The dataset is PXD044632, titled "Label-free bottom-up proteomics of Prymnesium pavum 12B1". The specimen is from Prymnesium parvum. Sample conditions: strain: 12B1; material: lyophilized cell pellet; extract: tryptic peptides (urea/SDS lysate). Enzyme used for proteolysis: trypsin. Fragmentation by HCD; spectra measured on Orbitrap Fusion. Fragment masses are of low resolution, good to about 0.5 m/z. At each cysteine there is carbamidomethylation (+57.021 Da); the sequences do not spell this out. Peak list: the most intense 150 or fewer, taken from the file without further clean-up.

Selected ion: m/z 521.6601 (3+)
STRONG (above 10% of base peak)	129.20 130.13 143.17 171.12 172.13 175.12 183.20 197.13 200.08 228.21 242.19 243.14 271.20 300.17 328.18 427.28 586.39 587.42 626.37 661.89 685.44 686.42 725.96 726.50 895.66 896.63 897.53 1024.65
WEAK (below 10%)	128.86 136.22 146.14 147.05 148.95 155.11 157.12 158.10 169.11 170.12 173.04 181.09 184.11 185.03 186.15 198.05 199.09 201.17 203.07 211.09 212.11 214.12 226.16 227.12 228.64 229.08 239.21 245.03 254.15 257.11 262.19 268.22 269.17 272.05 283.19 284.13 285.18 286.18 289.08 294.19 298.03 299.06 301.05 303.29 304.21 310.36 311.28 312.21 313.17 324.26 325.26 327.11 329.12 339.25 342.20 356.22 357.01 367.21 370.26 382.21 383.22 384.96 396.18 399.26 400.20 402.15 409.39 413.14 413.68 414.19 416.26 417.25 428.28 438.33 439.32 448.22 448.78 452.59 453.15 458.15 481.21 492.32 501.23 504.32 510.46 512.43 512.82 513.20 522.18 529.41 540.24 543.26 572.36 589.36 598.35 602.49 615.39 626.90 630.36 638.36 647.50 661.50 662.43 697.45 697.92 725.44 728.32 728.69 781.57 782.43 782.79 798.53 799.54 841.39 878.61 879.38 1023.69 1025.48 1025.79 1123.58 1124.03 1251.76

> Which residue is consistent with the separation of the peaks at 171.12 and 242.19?
For a gap of 71.07, the match is alanine (A), with residue mass 71.04.

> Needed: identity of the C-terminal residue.
R = arginine.

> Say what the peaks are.
895.66 -> y8; 171.12 -> b2; 242.19 -> b3; 586.39 -> y5; 175.12 -> y1; 685.44 -> y6; 143.17 -> a2; 661.89 -> y13^2+; 626.37 -> y12^2+; 1023.69 -> y9; 285.18 -> y2-H2O or a4; 416.26 -> y3; 798.53 -> y7; 725.44 -> y15^2+; 529.41 -> y4; 370.26 -> b5

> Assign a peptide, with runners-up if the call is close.
IGAAGAVKPLVGLLQR - confident

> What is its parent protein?
U-box domain-containing protein (AB1Y20_000925, A0AB34K825), residues 583 to 598.

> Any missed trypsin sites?
There are none.

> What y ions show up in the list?
y1, y3, y4, y5, y6, y7, y8, y9, y12, y13 and y15.